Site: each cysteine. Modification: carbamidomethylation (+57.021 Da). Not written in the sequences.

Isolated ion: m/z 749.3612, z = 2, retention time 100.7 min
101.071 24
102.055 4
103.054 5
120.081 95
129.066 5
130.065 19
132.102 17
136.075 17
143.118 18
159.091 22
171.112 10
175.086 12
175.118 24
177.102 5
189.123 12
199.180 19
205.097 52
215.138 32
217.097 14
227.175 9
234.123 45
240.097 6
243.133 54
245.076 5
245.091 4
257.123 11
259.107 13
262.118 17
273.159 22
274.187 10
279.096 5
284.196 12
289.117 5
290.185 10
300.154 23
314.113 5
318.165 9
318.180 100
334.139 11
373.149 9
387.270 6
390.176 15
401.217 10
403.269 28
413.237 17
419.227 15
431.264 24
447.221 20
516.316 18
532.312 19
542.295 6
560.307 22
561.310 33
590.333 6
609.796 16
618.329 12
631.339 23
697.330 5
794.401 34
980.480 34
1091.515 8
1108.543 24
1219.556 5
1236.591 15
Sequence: NFQQWYDELVR - firm, 99%
Mods: none
Calculated monoisotopic mass: 1496.7048 Da
Matched intensity: 39%
Cleavages seen: 9 of 10
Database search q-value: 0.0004
Order not fixed by the main ion series: N1-F2
Assigned peaks: 101.07: Imm-Q, 102.06: Imm-E, 120.08: Imm-F, 136.08: Imm-Y, 159.09: Imm-W, 175.12: y1, 234.12: a2, 245.09: b2-NH3, 262.12: b2, 274.19: y2, 373.15: b3-NH3, 387.27: y3, 390.18: b3, 516.32: y4, 609.80: y9-H2O^2+, 631.34: y5, 794.40: y6, 980.48: y7, 1091.52: y8-NH3, 1108.54: y8, 1236.59: y9

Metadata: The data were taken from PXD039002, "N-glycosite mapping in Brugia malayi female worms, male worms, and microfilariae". Sample origin: Brugia malayi. Sample details: material: whole worms; time: adult female; treatment: PNGase F deglycosylation in 18O water; extract: total tryptic peptides (no enrichment). Proteins were cut into peptides with trypsin. Instrument: Q Exactive; fragmentation: HCD.